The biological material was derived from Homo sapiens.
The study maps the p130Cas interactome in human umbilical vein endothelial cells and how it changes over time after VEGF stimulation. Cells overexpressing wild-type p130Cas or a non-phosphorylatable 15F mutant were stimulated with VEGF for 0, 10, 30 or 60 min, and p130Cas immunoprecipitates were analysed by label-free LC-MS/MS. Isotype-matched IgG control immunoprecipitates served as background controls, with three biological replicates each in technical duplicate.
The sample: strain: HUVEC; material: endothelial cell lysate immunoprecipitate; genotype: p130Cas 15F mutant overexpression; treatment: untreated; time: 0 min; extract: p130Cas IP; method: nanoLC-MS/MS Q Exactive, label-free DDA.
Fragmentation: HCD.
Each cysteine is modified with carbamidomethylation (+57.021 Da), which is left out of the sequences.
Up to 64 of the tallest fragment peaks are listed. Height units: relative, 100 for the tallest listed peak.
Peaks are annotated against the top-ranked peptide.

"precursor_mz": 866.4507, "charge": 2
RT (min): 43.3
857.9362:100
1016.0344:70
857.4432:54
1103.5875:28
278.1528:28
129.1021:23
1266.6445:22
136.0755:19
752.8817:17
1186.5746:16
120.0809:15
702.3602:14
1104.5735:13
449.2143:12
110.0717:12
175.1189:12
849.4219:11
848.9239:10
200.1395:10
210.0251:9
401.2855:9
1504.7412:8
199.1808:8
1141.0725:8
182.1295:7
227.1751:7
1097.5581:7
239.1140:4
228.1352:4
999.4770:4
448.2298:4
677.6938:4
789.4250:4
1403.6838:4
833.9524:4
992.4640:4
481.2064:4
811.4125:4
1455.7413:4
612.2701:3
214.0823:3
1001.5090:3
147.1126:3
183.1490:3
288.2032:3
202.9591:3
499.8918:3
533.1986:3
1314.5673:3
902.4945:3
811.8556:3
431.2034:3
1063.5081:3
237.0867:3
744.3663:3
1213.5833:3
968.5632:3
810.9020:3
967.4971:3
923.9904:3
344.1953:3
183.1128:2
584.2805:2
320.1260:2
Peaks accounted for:
175.1189 y1
288.2032 y2
401.2855 y3
789.4250 y6
1103.5875 y9
1266.6445 y10
1403.6838 y11
702.3602 y11++
1504.7412 y12
752.8817 y12++
228.1352 b2
744.3663 y12-NH3++
448.2298 b4-H2O
449.2143 b4-NH3
612.2701 b5-NH3
1314.5673 b11-NH3
200.1395 a2
857.4432 prec-H2O++
857.9362 prec-NH3++
199.1808 internal LL-CO
227.1751 internal LL
239.1140 internal TH
110.0717 imm(H)
136.0755 imm(Y)
Putative IDs:
1. QVTHYSNLLCDLLR (prob. 99%)
Theoretical neutral mass: 1730.8774 Da
Error: +5.5 ppm
Intensity explained: 55%
Cleavages seen: 8 of 13
Protein: Breast cancer anti-estrogen resistance protein 1 (BCAR1, P56945)
Protein positions: 811-824
Species: Homo sapiens